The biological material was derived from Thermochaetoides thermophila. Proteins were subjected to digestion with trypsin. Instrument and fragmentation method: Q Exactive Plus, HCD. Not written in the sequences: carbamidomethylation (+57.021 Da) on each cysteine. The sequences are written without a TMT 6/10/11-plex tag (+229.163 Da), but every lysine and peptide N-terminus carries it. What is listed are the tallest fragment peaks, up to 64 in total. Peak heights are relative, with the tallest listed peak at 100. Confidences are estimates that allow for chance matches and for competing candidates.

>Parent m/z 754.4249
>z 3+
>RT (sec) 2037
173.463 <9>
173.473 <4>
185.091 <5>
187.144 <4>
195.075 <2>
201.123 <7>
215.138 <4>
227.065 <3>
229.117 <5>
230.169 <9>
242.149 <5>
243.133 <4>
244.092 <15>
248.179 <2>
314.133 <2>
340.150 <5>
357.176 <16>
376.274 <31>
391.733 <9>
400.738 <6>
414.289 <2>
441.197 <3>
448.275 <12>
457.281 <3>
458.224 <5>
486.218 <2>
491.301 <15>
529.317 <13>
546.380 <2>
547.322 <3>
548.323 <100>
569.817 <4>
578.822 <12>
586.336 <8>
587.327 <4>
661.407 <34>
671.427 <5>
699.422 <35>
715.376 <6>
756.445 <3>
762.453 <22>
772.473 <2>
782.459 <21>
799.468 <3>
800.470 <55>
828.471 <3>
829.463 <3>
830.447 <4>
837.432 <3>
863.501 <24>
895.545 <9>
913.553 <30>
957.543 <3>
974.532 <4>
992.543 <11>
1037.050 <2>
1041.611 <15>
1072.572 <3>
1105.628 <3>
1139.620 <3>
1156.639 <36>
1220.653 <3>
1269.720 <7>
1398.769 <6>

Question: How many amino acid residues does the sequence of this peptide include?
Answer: 17 residues.

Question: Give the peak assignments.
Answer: y1 +K at 376.274, y2 +D at 491.301, y3 +G at 548.323, y4 +I at 661.407, y5 +T at 762.453, y6 +T at 863.501, y7 +E at 992.543, y8 +L at 1105.628, y9 +D at 1220.653, b2 +AL at 414.289, b3 +D at 529.317, b4 +G at 586.336, b5 +L at 699.422, b6 +T at 800.470, b7 +L at 913.553, b8 +Q at 1041.611, b9 +D at 1156.639, b10 +L at 1269.720, b11 +E at 1398.769, y7-H2O at 974.532, y13-H2O^2 at 829.463, b6-H2O at 782.459, b7-H2O at 895.545, b9-NH3 at 1139.620, a5 at 671.427, a6 at 772.473, int(LT-CO) at 187.144, int(LD-CO) at 201.123, int(LT) at 215.138, int(LD) at 229.117, int(LQ) at 242.149, int(LE) at 243.133, int(QD) at 244.092, int(LQD) at 357.176, int(TLQD) at 458.224, int(QDLE) at 486.218, cleaved tag at 230.169

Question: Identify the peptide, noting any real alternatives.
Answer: ALDGLTLQDLETTIGDK (prob. 99%)

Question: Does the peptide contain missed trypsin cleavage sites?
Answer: No missed sites.

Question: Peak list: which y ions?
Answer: y1, y2, y3, y4, y5, y6, y7, y8 and y9.

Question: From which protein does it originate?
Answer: Phenylalanine--tRNA ligase alpha subunit (CTHT_0027130, G0S6W7, Chaetomium thermophilum), residues 89 to 105.

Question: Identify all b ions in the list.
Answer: b2, b3, b4, b5, b6, b7, b8, b9, b10 and b11.